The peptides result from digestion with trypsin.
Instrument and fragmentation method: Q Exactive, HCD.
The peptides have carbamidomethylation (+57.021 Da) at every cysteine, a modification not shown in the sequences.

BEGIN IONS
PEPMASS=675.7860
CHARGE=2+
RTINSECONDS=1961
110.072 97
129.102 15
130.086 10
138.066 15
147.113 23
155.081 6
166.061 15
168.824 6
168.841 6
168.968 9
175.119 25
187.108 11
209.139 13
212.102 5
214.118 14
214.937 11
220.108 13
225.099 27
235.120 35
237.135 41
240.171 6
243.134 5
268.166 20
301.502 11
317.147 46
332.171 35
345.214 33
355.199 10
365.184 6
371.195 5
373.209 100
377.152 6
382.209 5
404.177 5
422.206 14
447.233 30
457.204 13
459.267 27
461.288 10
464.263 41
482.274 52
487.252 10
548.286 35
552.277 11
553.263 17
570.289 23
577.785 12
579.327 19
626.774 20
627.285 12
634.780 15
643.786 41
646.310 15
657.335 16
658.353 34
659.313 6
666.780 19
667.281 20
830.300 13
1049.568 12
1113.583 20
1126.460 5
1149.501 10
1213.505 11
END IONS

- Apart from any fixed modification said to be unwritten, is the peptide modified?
  Yes, the peptide has oxidation on M4.

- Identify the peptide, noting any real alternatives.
  HSEM[Oxidation]EEAVGSMK
Certainty: 99%

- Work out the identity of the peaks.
  H immonium 110.072, y1-18 129.102, y1-17 130.086, y1 147.113, b2 225.099, y3 365.184, y4 422.206, prec-64(2+) 643.786, prec-18(2+) 666.780, prec-17(2+) 667.281, b7 830.300, y10 1126.460, y11-64 1149.501, y11 1213.505

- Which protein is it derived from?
  Serine/threonine-protein kinase MRCK beta (CDC42BPB, A0A8V0YK18, Gallus gallus), residues 749 to 760.